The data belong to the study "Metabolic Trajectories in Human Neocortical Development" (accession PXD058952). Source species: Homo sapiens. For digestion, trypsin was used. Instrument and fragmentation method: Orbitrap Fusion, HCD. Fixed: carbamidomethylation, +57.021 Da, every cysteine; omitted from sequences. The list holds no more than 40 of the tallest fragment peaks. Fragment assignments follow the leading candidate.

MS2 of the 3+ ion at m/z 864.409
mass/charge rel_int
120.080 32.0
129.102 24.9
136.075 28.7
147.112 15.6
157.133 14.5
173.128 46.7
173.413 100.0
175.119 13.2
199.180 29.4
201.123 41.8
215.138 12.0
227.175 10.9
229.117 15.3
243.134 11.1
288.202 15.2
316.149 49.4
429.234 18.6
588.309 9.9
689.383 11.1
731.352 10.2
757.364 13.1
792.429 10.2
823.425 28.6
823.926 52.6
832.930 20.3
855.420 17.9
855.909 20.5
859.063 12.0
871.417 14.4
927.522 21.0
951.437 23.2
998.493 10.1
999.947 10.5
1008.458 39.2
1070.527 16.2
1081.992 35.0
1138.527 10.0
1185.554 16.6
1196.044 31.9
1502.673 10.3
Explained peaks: y1 (147.112); y6 (792.429); y8 (1070.527); y9 (1185.554); y12++ (757.364); y14++ (871.417); y15++ (951.437); y16++ (1008.458); y17++ (1081.992); y18++ (1138.527); y19++ (1196.044); b2 (201.123); b3 (316.149); b4 (429.234); y1-H2O (129.102); y16-NH3++ (999.947); a2 (173.128); internal-LD (229.117); F immonium (120.080); Y immonium (136.075)
First choice: SLDLFNCEVTNLN(deam)DYRENVFK
How sure: strong
Runners-up: n/a
PTMs: deamidation on N13
Chemical formula: C113H171N29O39S
Theoretical neutral mass: 2590.2010 Da
Organism: Homo sapiens
Order not shown by the fragments: S1-L2, E8-V9, T10-L12, D14-Y15, R16-F20